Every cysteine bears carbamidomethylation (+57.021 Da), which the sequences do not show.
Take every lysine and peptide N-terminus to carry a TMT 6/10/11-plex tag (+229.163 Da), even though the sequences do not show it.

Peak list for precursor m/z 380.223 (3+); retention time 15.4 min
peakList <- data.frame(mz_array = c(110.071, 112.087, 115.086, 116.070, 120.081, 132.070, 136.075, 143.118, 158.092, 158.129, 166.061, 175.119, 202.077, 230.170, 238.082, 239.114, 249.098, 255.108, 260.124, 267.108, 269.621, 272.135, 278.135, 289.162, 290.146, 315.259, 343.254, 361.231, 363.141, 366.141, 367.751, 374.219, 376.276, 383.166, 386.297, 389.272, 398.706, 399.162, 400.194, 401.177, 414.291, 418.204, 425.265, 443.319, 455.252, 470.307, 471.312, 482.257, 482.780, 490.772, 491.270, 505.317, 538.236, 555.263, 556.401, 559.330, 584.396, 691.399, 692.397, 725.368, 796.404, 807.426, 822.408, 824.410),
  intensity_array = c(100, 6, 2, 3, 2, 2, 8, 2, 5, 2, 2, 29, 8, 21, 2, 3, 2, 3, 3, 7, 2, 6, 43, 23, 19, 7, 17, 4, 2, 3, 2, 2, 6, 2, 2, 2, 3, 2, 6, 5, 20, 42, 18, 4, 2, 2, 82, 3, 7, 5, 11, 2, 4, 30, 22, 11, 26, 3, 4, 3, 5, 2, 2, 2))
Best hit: LAGIHENR
How sure: high
Modifications: only the fixed ones
Formula: C46[13C]4H84N15[15N]O14
Calculated monoisotopic mass: 1137.6457 Da
Cleavages seen: 7 of 7
Observed mass: 1137.647 Da
Order not fixed by the main ion series: none
Peaks accounted for:
Imm-H	110.071
Imm-R-17	112.087
y1-17	158.092
y1	175.119
intact tag	230.170
internal-HE-28	239.114
internal-HE-18	249.098
internal-HE	267.108
y4-17^2+	269.621
y2-17	272.135
y4^2+	278.135
y2	289.162
a1	315.259
b1	343.254
b5^2+	361.231
parent-18^3+	374.219
a2	386.297
y7^2+	398.706
y3-18	400.194
y3-17	401.177
b2	414.291
y3	418.204
a3	443.319
b3	471.312
y4-17	538.236
y4	555.263
a4	556.401
b4	584.396
y6	725.368
y7	796.404

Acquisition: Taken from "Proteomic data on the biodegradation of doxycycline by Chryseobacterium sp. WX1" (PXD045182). The origin of the sample is Chryseobacterium sp. P567. Sample conditions: strain: WX1; material: cells; time: 24 h; medium: doxycycline degradation medium. The digestion used trypsin. Note that the data were acquired on Orbitrap Exploris 480 with HCD fragmentation.